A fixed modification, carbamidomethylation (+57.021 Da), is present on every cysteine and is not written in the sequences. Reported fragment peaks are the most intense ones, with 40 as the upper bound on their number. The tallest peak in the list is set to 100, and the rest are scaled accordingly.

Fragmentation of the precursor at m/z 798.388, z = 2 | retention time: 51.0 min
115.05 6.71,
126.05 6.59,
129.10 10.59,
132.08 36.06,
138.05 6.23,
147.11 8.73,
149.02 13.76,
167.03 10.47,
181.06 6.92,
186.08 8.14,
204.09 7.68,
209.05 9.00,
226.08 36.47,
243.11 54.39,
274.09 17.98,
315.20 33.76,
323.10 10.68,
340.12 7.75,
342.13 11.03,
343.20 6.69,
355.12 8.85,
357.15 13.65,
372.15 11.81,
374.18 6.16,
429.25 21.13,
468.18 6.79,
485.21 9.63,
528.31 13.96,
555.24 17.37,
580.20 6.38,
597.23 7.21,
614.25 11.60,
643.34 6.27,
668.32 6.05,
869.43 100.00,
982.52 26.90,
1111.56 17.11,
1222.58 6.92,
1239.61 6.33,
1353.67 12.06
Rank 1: NQNQELPEDVNPAK, very strong
Chemical formula: C66H106N20O26
Calculated monoisotopic mass: 1594.7587 Da
Cleavages seen: 10 of 13
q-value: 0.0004
Measured neutral mass: 1594.761 Da
Fragment ions:
- y8, 869.43
- b2, 243.11
- b2-NH3, 226.08
- y3, 315.20
- y9, 982.52
- y4, 429.25
- int. PEDVN, 555.24
- y10, 1111.56
- y5, 528.31
- b3, 357.15
- y12, 1353.67
- int. NQE, 372.15
- b5, 614.25
- int. PED, 342.13
- y1-H2O, 129.10
- b4, 485.21
- y1, 147.11
- b3-NH3, 340.12
- b5-NH3, 597.23
- y11-NH3, 1222.58
- b4-NH3, 468.18
- y11, 1239.61
- y6, 643.34
- y12-H2O^2, 668.32

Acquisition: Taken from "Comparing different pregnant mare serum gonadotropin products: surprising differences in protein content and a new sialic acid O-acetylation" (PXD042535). The specimen is from Equus caballus. Sample details: material: pregnant mare serum gonadotropin product; product: company D. Cleaved with trypsin. The instrument was Q Exactive.